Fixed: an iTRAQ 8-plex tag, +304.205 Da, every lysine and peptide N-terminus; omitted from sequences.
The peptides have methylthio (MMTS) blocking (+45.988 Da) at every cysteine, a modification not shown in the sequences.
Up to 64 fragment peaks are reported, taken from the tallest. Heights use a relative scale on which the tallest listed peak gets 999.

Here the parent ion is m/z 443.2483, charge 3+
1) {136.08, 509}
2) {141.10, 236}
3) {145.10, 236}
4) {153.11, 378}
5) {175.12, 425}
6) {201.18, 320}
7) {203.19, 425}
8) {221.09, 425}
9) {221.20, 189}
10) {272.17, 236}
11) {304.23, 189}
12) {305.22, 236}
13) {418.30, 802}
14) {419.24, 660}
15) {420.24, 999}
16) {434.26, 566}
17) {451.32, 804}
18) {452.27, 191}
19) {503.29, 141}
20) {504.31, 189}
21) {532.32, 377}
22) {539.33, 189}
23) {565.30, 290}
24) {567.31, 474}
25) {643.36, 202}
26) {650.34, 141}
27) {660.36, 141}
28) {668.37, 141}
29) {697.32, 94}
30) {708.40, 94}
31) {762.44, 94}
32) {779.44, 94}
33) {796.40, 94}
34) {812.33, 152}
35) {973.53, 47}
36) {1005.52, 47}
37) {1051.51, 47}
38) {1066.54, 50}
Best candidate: DFTQLFPR (confident)
Calculated monoisotopic mass: 1326.7239 Da
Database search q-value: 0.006
Precursor neutral mass: 1326.723 Da
Order taken from the database: T3-Q4
Peak annotations:
- 175.12: y1
- 272.17: y2
- 419.24: y3
- 532.32: y4
- 420.24: b1
- 567.31: b2
- 796.40: b4
- 643.36: y5-NH3
- 650.34: b3-H2O

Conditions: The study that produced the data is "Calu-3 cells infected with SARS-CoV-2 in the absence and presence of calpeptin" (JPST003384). The material is from Homo sapiens. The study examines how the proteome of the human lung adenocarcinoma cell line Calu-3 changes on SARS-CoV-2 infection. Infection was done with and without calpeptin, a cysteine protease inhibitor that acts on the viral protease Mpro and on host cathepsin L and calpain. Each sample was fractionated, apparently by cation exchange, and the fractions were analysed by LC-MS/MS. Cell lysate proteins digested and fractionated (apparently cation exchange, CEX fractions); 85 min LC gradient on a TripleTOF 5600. Conditions of this sample: strain: Calu-3; material: cells. Proteins were proteolysed with trypsin. Instrument: TripleTOF 5600.